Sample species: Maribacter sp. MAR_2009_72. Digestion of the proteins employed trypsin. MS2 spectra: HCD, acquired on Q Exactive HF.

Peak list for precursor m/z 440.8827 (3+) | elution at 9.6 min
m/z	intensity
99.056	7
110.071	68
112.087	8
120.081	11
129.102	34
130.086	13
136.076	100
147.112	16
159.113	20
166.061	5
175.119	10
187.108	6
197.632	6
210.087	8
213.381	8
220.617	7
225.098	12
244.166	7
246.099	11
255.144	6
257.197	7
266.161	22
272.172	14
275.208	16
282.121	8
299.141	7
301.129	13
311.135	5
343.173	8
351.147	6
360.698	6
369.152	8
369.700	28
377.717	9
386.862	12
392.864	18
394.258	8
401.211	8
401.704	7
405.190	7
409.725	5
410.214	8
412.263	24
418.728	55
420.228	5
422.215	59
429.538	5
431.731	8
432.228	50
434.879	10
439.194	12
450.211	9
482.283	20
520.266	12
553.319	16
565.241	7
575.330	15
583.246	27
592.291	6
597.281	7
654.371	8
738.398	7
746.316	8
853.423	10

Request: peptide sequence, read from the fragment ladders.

Neutral precursor mass: 1319.626 Da, from m/z 440.8827 at charge 3+.

From a start of water plus a proton (19.018), the y ions read from the C-terminal end:
y1 147.112: +128.094 = K
y2 275.208: +128.096 = K
y3 412.263: +137.055 = H
y4 575.330: +163.067 = Y
y5 738.398: +163.068 = Y
y6 853.423: +115.025 = D
What is left from the last y ion to MH+: 467.21 = an unread stretch

The b-ion series, read from the N-terminus, with a start of 1.007 (one proton):
b ion 282.121: +281.114 = an unread stretch
b ion 369.152: +87.031 = S
b ion 583.246: +214.094 = a gap that could be D + V
b ion 746.316: +163.070 = Y

The complement of y 853.423 lies 99.07 from b 369.152: V

These singly charged ions give only part of the sequence: <gap 281.114>SVDYYHKK.

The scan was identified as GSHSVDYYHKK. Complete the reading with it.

Gap 281.114 -> GSH (281.112)
The whole peptide comes to 1319.626 Da, against 1319.626 measured.

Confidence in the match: confident
Peak annotations:
110.071 → imm H
129.102 → y1-H2O
130.086 → y1-NH3
136.076 → imm Y
147.112 → y1
159.113 → internal SV-CO
187.108 → internal SV
225.098 → internal SH
257.197 → y2-H2O
266.161 → internal HK
275.208 → y2
282.121 → b3
301.129 → internal YH
351.147 → b4-H2O
369.152 → b4
369.700 → y5 2+
392.864 → y9 3+
394.258 → y3-H2O
412.263 → y3
434.879 → precursor-H2O 3+
439.194 → internal HSVD
450.211 → b5-H2O
520.266 → y8 2+
565.241 → b6-H2O
575.330 → y4
583.246 → b6
592.291 → internal YYHK
738.398 → y5
746.316 → b7
853.423 → y6